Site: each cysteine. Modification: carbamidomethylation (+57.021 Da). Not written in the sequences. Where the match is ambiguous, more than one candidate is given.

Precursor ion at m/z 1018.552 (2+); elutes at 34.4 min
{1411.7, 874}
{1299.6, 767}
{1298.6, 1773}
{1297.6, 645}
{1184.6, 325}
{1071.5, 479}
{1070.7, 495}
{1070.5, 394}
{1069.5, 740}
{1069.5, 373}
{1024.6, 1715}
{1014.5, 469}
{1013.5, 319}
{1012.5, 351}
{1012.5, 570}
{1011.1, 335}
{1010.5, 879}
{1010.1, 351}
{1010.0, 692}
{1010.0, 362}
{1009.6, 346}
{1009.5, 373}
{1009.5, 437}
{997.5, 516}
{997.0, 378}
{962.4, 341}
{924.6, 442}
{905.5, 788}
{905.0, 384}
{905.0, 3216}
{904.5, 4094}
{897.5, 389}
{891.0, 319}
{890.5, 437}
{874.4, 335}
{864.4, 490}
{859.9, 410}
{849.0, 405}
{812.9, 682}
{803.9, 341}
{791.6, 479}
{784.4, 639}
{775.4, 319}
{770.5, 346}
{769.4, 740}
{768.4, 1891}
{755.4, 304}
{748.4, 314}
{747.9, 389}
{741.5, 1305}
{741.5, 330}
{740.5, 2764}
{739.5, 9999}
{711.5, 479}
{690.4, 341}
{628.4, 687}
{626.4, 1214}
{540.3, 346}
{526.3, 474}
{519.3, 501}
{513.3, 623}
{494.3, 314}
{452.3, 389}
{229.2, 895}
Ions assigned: 229.2 is y2+ +PL | 768.4 is y7+ | 1012.5 is y9+ +PF | 1297.6 is y12+ +PST | 513.3 is b5+ | 626.4 is b6+ +I | 739.5 is b7+ +I | 1024.6 is b10+ +PST | 904.5 is b17++ | 526.3 is y5-NH3+ | 897.5 is y8-H2O+ | 711.5 is a7+ | 1009.5 is precursor-H2O++ | 1010.5 is precursor-NH3++ | 740.5 is b7+ M+1 | 769.4 is y7+ M+1
Best candidate: TPSVKIIPSTPFPQEGQPL [90%]
Chemical formula: C94H150N22O28; Calculated monoisotopic mass: 2035.0990 Da; Share of listed intensity explained: 51%; Source protein: Cell adhesion molecule 2 (CADM2, Q8N3J6); Position in protein: 226-244; Species: Homo sapiens; Neutral mass: 2035.089 Da; Order not fixed by the main ion series: T1-K5, P8-T10, P11-F12, P13-Q17, P18-L19

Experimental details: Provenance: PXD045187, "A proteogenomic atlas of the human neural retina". Sample from Homo sapiens. Experimental condition: material: neural retina; clinical group: healthy (no visual impairment). Digestion was done with chymotrypsin. MS used: timsTOF Pro 2. Fragment tolerance: 0.5 m/z.